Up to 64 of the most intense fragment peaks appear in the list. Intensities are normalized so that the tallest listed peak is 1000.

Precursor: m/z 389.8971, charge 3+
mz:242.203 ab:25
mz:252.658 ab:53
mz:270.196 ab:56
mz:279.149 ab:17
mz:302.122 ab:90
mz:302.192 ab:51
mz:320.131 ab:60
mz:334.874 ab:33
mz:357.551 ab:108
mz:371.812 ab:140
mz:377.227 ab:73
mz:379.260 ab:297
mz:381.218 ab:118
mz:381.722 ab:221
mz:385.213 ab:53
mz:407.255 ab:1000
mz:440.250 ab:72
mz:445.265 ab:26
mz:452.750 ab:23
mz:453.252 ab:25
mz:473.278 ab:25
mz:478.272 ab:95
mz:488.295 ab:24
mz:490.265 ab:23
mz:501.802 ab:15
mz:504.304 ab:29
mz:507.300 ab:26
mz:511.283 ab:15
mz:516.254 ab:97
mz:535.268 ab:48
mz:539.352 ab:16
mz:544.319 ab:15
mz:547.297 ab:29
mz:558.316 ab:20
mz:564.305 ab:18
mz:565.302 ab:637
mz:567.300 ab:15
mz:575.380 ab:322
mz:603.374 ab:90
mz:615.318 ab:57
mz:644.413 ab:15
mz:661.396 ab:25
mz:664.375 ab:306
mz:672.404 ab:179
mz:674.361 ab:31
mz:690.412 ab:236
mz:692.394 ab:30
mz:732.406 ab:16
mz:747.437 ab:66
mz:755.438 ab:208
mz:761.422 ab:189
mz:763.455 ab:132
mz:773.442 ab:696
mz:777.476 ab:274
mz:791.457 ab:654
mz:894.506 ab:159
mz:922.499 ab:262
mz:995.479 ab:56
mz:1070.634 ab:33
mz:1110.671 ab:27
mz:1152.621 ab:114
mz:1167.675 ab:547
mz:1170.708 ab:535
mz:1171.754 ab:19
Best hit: RIHPVSTMVK
Confidence: 99%
Elemental formula: C51H90N16O13S
Monoisotopic mass: 1166.6594 Da
Error: +8.6 ppm
Explained intensity: 74%
Bond coverage: 8 of 9
Protein: L-lactate dehydrogenase B chain (LDHB, P07195)
Species: Homo sapiens
Residues the ladder does not order: R1-I2
Identified fragments: b3 = 407.26, b7-H2O = 773.44, b7 = 791.46, y5 = 565.30, parent = 1167.68, a5 = 575.38, y6 = 664.38, a3 = 379.26, b8 = 922.50, b6 = 690.41, y7 = 761.42, b6-H2O = 672.40, a8 = 894.51, a7 = 763.46, y7 2+ = 381.22, int. PVSTM = 516.25, y4 = 478.27, int. STM-H2O = 302.12, b5 = 603.37, y3 = 377.23, int. STM = 320.13, int. PVSTMV = 615.32, b2 = 270.20, b4 2+ = 252.66, int. PVST = 385.21, b5 2+ = 302.19, b4 = 504.30, y5-H2O = 547.30, b8-H2O 2+ 13C = 453.25, a2 = 242.20, b8-H2O 2+ = 452.75, b9 2+ = 511.28

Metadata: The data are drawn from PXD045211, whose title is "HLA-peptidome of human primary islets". The sample comes from Homo sapiens. Sample details: material: pancreatic islets; clinical group: non-diabetic donor; treatment: none (untreated); extract: HLA class I-bound peptides (W6/32 immunoprecipitation). The peptides under study were measured in the absence of a protease digestion step. Mass spectrometer: timsTOF SCP.